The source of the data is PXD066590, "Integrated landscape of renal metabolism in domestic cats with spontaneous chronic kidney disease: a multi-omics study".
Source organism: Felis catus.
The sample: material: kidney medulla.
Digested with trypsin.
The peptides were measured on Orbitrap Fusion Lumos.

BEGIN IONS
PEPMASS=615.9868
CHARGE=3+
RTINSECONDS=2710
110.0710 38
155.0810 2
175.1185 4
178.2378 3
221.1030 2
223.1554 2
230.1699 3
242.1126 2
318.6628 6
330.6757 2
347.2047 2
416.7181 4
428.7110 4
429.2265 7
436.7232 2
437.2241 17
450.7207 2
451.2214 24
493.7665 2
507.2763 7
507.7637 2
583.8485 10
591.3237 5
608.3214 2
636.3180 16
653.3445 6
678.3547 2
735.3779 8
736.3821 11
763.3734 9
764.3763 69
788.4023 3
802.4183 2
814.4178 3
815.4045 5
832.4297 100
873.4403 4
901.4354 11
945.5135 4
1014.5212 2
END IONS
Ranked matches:
#1 [TMT6plex]-YNEQHIPGSPFTAR (confidence 0.99)
Mods: a TMT 6/10/11-plex tag on the N-terminus
Formula: C80[13C]4H125N22[15N]O24
Monoisotopic mass: 1844.9372 Da
Precursor error: +0.7 ppm
Matched intensity: 81%
Source protein: Calponin-homology (CH) domain-containing protein (FLNA, A0ABI7VSR4)
Residues: 1938-1951
Organism: Felis catus
Stretches of unproven order: Y1-N2, P10-F11, T12-A13
Fragment matches: 175.1185: y1; 347.2047: y3; 591.3237: y5; 678.3547: y6; 735.3779: y7; 832.4297: y8; 416.7181: y8(2+); 945.5135: y9; 507.2763: b2; 636.3180: b3; 764.3763: b4; 901.4354: b5; 451.2214: b5(2+); 1014.5212: b6; 507.7637: b6(2+); 330.6757: y6-18(2+); 814.4178: y8-18; 815.4045: y8-17; 608.3214: a3; 736.3821: a4; 873.4403: a5; 155.0810: internal PG; 242.1126: internal PGS; 110.0710: H immonium; 230.1699: tag ion